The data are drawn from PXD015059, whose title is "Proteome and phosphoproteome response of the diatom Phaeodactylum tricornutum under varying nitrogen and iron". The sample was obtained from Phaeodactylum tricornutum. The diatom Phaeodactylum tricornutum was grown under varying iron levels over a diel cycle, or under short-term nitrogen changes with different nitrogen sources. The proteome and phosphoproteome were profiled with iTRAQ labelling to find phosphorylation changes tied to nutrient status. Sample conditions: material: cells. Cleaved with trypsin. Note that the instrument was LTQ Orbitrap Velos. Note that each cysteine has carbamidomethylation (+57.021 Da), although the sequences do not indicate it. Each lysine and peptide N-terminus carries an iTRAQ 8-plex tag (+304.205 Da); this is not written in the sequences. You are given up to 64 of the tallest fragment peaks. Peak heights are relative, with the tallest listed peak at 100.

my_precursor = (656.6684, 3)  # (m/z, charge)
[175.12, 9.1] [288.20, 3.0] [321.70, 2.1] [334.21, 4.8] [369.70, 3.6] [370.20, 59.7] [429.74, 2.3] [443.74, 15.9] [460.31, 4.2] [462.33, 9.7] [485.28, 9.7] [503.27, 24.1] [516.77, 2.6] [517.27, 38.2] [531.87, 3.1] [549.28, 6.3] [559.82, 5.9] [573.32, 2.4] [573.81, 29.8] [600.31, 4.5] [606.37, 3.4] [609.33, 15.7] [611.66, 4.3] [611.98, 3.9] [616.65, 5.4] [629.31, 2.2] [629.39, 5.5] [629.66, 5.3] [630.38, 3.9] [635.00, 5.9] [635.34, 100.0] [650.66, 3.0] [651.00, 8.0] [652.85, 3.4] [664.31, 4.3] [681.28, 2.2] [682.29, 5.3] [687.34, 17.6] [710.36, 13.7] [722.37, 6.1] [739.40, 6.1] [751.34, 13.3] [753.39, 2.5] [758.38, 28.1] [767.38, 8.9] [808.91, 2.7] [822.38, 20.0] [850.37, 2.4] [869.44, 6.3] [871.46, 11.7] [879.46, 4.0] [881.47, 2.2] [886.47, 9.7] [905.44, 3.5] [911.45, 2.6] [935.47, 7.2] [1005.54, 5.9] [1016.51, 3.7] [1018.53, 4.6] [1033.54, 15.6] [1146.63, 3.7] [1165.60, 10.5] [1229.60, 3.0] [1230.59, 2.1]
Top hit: RYDFFLASDNM[Oxidation]IR
Probability: 0.99
Close rivals: -
PTMs: oxidation on M11
Theoretical neutral mass: 1966.9878 Da
Mass error: -2.2 ppm
Share of listed intensity explained: 79%
Backbone bonds with an ion: 10 of 12
Species: Phaeodactylum tricornutum
Precursor neutral mass: 1966.983 Da
Residues whose order the peaks leave open: R1-D3
Peak labels: {"175.12": "y1", "288.20": "y2", "549.28": "y4", "664.31": "y5", "751.34": "y6", "822.38": "y7", "935.47": "y8", "1229.60": "y10", "739.40": "b3", "370.20": "b3++", "886.47": "b4", "443.74": "b4++", "1033.54": "b5", "517.27": "b5++", "1146.63": "b6", "573.81": "b6++", "609.33": "b7++", "652.85": "b8++", "710.36": "b9++", "767.38": "b10++", "485.28": "y4-CH4SO", "600.31": "y5-CH4SO", "687.34": "y6-CH4SO", "871.46": "y8-CH4SO", "1018.53": "y9-CH4SO", "1165.60": "y10-CH4SO", "722.37": "b3-NH3", "869.44": "b4-NH3", "1016.51": "b5-NH3", "758.38": "b10-H2O++", "1005.54": "a5", "635.34": "parent-CH4SO+++", "650.66": "parent-H2O+++", "651.00": "parent-NH3+++"}